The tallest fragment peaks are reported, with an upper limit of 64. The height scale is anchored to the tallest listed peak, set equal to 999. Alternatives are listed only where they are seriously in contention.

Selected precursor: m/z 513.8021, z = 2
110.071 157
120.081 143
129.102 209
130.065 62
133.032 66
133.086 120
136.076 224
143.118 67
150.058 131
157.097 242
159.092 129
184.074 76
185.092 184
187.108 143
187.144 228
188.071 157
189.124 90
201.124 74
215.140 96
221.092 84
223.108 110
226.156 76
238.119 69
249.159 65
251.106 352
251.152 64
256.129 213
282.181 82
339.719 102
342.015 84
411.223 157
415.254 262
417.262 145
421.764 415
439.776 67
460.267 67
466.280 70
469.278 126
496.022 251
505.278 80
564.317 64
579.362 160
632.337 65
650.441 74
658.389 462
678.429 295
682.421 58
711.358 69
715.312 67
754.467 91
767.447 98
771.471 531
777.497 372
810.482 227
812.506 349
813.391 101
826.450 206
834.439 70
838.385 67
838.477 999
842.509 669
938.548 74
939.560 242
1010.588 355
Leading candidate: SPALLREAVA
Match confidence: firm
Mods: none | Molecular formula: C45H79N13O14 | Calculated mass: 1025.5869 Da | Intensity explained: 38% | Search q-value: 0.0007 | Source protein: FHF complex subunit HOOK-interacting protein 2B (FHIP2B, Q86V87) | Residues: 405-414
Peak assignments: 189.12 [y2]; 658.39 [y6]; 771.47 [y7]; 842.51 [y8]; 939.56 [y9]; 185.09 [b2]; 256.13 [b3]; 767.45 [b7]; 838.48 [b8]; 469.28 [b9²⁺]; 238.12 [b3-H2O]; 460.27 [b9-H2O²⁺]; 157.10 [a2]; 810.48 [a8]; 282.18 [PAL internal]
Another precursor seems to contribute: KSIHIVVTM (2+, m/z 514.30): 150.06 [y1]; 251.11 [y2]; 466.28 [b4]; 579.36 [b5]; 678.43 [b6]; 777.50 [b7]

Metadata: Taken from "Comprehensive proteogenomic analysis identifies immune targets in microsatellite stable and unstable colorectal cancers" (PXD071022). Source organism: Homo sapiens. Conditions of this sample: material: primary tumor tissue (colon); clinical group: colorectal adenocarcinoma; extract: HLA class I peptides (W6/32 immunoprecipitation). The workflow contained no protease digestion step. Acquisition was done on Orbitrap Ascend.